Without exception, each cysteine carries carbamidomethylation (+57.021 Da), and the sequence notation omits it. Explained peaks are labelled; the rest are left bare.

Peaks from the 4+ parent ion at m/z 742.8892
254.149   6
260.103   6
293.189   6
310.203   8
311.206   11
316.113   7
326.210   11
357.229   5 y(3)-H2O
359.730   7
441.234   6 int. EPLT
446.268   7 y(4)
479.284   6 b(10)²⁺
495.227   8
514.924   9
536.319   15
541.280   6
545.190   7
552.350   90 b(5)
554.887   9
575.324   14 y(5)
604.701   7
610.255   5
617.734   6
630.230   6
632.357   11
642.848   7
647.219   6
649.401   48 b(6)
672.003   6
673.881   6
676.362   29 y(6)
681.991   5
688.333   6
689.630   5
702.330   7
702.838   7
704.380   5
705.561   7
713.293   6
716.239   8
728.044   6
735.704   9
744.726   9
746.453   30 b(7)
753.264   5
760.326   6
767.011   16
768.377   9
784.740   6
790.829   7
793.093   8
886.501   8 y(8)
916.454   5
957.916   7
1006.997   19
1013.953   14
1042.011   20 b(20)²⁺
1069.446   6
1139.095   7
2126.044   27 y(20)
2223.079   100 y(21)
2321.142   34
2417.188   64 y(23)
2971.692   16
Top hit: NKPVLPPPGGPDDGDRILDEPLTEALSR
Assignment confidence: strong, 90%
Modifications: none
Elemental formula: C129H210N36O44
Mass error: -0.8 ppm
Share of listed intensity explained: 52%
Source protein: DNA topoisomerase 4 subunit A (parC, O54478)
Location: 2-29
Organism: Caulobacter vibrioides

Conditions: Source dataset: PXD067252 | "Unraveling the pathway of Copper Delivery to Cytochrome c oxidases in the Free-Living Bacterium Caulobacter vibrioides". Source species: Caulobacter vibrioides NA1000. Conditions of this sample: strain: NA1000; material: whole cells. The proteins underwent trypsin digestion. The instrument was timsTOF Pro.